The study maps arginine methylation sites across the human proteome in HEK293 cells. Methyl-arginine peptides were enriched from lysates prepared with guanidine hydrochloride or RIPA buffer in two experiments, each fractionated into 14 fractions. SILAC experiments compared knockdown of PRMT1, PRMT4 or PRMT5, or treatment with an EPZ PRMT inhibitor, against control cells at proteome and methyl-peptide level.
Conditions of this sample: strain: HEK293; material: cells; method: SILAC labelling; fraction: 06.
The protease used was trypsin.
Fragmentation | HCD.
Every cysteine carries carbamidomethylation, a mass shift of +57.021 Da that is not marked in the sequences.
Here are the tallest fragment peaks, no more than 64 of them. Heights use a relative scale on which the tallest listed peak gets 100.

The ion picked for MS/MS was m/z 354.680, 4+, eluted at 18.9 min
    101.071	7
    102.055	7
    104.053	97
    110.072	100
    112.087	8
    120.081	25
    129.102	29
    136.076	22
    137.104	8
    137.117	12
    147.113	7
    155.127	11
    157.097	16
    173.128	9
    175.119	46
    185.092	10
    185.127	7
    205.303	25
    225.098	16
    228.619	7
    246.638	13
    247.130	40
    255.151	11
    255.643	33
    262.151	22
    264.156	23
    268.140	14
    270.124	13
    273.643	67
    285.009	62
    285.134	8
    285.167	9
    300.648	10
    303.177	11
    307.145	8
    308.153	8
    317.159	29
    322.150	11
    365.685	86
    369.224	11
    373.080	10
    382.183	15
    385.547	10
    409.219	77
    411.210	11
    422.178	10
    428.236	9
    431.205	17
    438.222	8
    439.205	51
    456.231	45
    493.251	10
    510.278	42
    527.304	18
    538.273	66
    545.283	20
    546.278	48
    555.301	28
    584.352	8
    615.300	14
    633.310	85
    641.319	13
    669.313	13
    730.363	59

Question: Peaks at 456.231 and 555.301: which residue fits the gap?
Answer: They sit 99.070 apart, and that matches valine (V) (residue mass 99.068).

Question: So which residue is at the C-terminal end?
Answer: R (arginine).

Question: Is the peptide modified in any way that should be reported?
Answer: No, none.

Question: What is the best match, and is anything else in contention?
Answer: QRNGVMPSHFSR
Certainty: high

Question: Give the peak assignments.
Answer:
y1	175.119
y2	262.151
y3	409.219
y4	546.278
y4++	273.643
y5	633.310
y5++	317.159
y6	730.363
y6++	365.685
y7++	431.205
b2	285.167
b4	456.231
b4++	228.619
b5	555.301
y5-H2O	615.300
y5-H2O++	308.153
b2-NH3	268.140
b3-NH3	382.183
b4-H2O	438.222
b4-NH3	439.205
b5-NH3	538.273
b6-NH3	669.313
a1	101.071
a4	428.236
a5	527.304
internal-GV-CO	129.102
internal-GV	157.097
internal-PS	185.092
internal-SH	225.098
internal-HF	285.134
internal-PSH	322.150
immonium M	104.053
immonium H	110.072
immonium R-NH3	112.087
immonium F	120.081